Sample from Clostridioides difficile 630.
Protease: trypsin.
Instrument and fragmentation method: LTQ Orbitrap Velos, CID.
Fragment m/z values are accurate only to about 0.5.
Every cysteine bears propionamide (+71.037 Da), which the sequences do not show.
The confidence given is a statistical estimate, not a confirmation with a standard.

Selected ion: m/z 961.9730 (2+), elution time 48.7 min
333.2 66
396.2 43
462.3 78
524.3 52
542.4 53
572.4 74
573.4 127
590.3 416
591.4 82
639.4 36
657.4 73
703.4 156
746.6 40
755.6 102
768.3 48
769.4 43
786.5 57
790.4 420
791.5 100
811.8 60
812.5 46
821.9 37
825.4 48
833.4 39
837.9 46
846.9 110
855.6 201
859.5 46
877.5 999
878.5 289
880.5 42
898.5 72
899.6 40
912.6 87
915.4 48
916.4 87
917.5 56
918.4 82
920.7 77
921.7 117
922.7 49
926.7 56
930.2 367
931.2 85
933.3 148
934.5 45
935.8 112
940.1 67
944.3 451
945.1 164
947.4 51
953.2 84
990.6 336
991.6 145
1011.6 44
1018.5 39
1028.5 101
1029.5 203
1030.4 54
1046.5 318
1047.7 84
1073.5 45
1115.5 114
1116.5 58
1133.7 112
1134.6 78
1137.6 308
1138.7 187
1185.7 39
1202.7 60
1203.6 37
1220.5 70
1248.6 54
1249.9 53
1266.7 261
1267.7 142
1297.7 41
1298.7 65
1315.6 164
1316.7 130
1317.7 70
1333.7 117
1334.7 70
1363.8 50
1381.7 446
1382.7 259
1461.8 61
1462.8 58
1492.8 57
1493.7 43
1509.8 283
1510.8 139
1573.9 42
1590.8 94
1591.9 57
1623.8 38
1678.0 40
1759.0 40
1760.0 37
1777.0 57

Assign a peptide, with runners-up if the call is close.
{"VNSLQDEM(ox)ISSIQESVK": 0.99}

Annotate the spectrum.
333.2 is y3 +SVK, 462.3 is y4 +E, 590.3 is y5 +Q, 703.4 is y6 +I, 790.4 is y7 +S, 877.5 is y8 +S, 990.6 is y9 +I, 1137.6 is y10 +M(ox), 1266.7 is y11 +E, 1381.7 is y12 +D, 1509.8 is y13 +Q, 755.6 is y13^2, 855.6 is y15^2 +SL, 912.6 is y16^2 +N, 542.4 is b5, 657.4 is b6 +D, 786.5 is b7 +E, 933.3 is b8 +M(ox), 1046.5 is b9 +I, 1133.7 is b10 +S, 1220.5 is b11 +S, 1333.7 is b12 +I, 1461.8 is b13 +Q, 1590.8 is b14 +E, 572.4 is y5-H2O, 573.4 is y5-NH3, 859.5 is y8-H2O, 1248.6 is y11-H2O, 1363.8 is y12-H2O, 1492.8 is y13-NH3, 396.2 is b4-H2O, 524.3 is b5-H2O, 639.4 is b6-H2O, 768.3 is b7-H2O, 915.4 is b8-H2O, 916.4 is b8-NH3, 1028.5 is b9-H2O, 1029.5 is b9-NH3, 1115.5 is b10-H2O, 1202.7 is b11-H2O, 1315.6 is b12-H2O, 1573.9 is b14-NH3, 1759.0 is b16-H2O, 953.2 is precursor-H2O^2, 591.4 is y5 M+1, 791.5 is y7 M+1, 878.5 is y8 M+1, 917.5 is b8-NH3 M+1, 934.5 is b8 M+1, 991.6 is y9 M+1, 1030.4 is b9-NH3 M+1, 1047.7 is b9 M+1, 1134.6 is b10 M+1, 1138.7 is y10 M+1, 1267.7 is y11 M+1, 1334.7 is b12 M+1, 1382.7 is y12 M+1, 1462.8 is b13 M+1, 1493.7 is y13-NH3 M+1, 1510.8 is y13 M+1, 1591.9 is b14 M+1

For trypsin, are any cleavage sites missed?
The peptide contains none.